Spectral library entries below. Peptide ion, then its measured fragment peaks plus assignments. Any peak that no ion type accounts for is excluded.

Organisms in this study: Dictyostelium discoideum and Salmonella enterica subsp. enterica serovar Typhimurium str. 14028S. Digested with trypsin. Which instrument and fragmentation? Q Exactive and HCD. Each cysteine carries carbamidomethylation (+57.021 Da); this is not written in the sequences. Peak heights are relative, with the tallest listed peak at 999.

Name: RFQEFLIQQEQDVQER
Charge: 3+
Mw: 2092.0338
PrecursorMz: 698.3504
Mz: [101.071,120.080,175.118,200.138,228.133,240.096,242.149,257.126,258.106,304.160,354.674,411.219,432.220,531.284,561.276,571.263,646.312,708.342,757.342,774.367,793.429,803.406,821.426,903.409,906.515,934.510,1014.443,1031.474,1062.574,1142.496]
height: [235,659,347,47,47,185,71,41,57,131,61,45,262,385,300,160,281,487,61,382,287,45,999,358,260,627,211,290,237,141]
assignment: ["immonium Q","immonium F","y1","int. VQ-28","int. VQ","int. QE-18","int. IQ","int. QQ","int. QE","y2","b5(2+)","b6(2+)","y3","y4","b4","y9-18(2+)","y5","b5","y6-17","y6","a6","b6-18","b6","y7","a7","b7","y8-17","y8","b8","y9-17"]
Probability correct: 99%

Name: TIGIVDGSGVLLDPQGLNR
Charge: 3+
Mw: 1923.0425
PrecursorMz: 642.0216
Mz: [101.071,143.117,171.112,175.118,187.143,197.128,199.180,201.122,215.139,226.117,227.174,229.118,272.159,289.161,334.178,342.201,342.691,357.247,385.243,400.207,459.266,484.310,570.295,587.324,667.351,684.376,782.399,799.401,881.466,899.482,912.486,1025.572]
height: [43,53,23,98,357,28,69,55,132,49,51,38,102,38,49,58,341,29,33,33,160,23,38,87,76,999,74,204,60,64,136,66]
assignment: ["immonium Q","int. IG-28","int. IG","y1","a2","b2-18","int. LL-28","int. LD-28","b2","int. PQ","int. LL","int. LD","b3","y2","y6-17(2+)","int. LLD","y6(2+)","a4","b4","y7(2+)","y4","b5","y5-17","y5","y6-17","y6","b9-18","y7","b10-18","b10","y8","y9"]
Probability correct: 99%